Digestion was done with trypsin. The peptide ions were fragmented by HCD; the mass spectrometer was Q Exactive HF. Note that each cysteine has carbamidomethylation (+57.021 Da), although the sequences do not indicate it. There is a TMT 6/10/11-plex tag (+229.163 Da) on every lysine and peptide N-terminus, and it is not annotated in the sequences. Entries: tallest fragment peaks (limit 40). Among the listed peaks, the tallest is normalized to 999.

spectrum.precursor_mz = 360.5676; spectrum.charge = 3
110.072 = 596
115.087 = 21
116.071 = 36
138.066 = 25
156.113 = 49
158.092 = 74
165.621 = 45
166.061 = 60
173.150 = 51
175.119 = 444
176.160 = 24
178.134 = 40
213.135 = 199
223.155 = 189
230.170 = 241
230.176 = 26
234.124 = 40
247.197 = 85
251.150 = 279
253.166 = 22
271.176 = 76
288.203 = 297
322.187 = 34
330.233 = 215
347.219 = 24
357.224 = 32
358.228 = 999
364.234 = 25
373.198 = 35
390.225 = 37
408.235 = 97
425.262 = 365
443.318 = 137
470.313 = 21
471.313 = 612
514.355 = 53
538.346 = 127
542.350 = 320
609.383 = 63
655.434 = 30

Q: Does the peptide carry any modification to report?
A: The answer is no.

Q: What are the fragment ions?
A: 358.228 is b1; 471.313 is b2; 110.072 is imm H; 175.119 is y1; 425.262 is y3; 542.350 is b3; 288.203 is y2; 251.150 is IH internal; 230.170 is cleaved tag; 330.233 is a1; 213.135 is y3++; 223.155 is IH-CO internal; 443.318 is a2; 538.346 is y4; 408.235 is y3-NH3; 271.176 is y2-NH3; 158.092 is y1-NH3; 609.383 is y5; 514.355 is a3; 322.187 is AIH internal; 655.434 is b4; 364.234 is IHL internal

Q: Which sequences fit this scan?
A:
* QLAIHLR: near certain, 99%

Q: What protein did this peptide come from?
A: Nucleolar complex protein 2 homolog (NOC2L, Q9Y3T9), residues 383 to 389.

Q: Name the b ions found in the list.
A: b1, b2, b3 and b4.

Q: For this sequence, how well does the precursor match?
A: Theory gives m/z 360.5677; the error is then -0.4 ppm.

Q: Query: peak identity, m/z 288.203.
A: Ion y2 is the peak at m/z 288.203: the last 2 residues (LR), charge 1+.